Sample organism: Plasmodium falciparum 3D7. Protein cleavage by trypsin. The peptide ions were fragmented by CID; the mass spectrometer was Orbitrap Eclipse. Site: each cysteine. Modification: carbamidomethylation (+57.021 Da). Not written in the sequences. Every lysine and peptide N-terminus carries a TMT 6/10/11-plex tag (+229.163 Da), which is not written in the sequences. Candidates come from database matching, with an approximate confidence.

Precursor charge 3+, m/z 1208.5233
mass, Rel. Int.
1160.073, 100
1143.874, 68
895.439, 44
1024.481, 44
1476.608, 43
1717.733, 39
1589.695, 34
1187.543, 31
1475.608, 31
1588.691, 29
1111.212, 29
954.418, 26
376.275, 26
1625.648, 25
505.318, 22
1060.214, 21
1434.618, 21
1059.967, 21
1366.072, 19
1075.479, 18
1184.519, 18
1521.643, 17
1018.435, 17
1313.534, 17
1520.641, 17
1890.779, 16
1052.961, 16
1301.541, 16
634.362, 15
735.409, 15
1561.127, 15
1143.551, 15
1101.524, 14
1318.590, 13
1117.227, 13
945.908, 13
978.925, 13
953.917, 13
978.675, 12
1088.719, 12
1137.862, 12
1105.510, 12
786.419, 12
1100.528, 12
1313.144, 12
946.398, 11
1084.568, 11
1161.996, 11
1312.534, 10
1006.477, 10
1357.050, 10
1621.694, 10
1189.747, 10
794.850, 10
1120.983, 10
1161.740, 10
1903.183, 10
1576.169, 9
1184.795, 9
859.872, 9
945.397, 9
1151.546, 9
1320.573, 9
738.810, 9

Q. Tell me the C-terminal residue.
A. Residue: lysine (K).

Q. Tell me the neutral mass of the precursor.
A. The calculation (m/z − 1.00728) × 3 returns 3622.548 Da.

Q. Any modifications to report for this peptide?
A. Yes, the following: phosphorylation on S6.

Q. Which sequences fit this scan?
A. MDLANS(ph)EQNYLEGDLTSDMYECTEEK
Reliability: near certain, 98%

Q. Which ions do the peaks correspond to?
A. y1 376.275 | y2 505.318 | y3 634.362 | y4 735.409 | y5 895.439 | y14-NH3++ 945.397 | y14++ 953.917 | y14++ M+1 954.418 | y6-H2O 1006.477 | y15++ 1018.435 | y6 1024.481 | b8-H3PO4 1100.528 | b8-H3PO4 M+1 1101.524 | y7 1187.543 | b9 1312.534 | y8 1318.590 | b10 1475.608 | b10 M+1 1476.608 | y10 1520.641 | y10 M+1 1521.643 | b11 1588.691 | b11 M+1 1589.695 | y11 1621.694 | b12 1717.733